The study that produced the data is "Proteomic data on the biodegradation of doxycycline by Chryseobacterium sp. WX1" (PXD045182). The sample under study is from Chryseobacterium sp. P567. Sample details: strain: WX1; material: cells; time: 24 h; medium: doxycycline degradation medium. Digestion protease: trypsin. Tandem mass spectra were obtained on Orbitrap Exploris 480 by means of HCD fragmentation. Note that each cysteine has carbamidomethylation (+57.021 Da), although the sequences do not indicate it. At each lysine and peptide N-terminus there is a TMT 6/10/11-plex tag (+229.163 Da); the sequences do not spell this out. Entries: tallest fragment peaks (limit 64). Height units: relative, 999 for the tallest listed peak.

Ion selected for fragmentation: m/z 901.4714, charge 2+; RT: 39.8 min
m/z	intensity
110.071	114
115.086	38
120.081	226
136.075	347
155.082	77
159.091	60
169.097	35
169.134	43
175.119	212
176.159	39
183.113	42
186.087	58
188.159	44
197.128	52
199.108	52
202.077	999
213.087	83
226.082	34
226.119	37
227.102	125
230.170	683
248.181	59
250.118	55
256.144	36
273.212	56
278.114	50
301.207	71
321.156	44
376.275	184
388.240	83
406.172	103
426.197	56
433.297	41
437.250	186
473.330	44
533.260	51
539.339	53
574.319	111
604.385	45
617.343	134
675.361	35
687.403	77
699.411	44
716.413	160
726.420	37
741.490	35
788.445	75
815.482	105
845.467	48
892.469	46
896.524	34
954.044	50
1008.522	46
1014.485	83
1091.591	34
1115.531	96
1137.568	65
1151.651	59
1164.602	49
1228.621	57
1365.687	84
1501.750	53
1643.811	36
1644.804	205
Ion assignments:
ion	m/z
y1 +R	175.119
y3 +VY	437.250
y8	1014.485
y9 +T	1115.531
y10 +L	1228.621
y12 +SW	1501.750
b1 +A	301.207
b2 +S	388.240
b3 +W	574.319
b4 +L	687.403
b5 +T	788.445
b6 +G	845.467
b7 +Y	1008.522
b8 +E	1137.568
b10 +ID	1365.687
y2-17	321.156
a1	273.212
precursor-18(2+)	892.469
immonium Y	136.075
immonium W	159.091
tag ion	230.170
Candidates:
* ASWLTGYEIDVYR, 0.99
PTMs: only the fixed ones | Chemical formula: C81[13C]4H125N18[15N]O24 | Precursor mass error: +1.8 ppm | Explained intensity: 40% | Bonds covered: 10 of 12 | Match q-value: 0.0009 | From protein: Transcription termination/antitermination protein NusA (nusA, A0A0N0IWN0) | Precursor neutral mass: 1800.928 Da | Residues whose order the peaks leave open: I9-D10, V11-Y12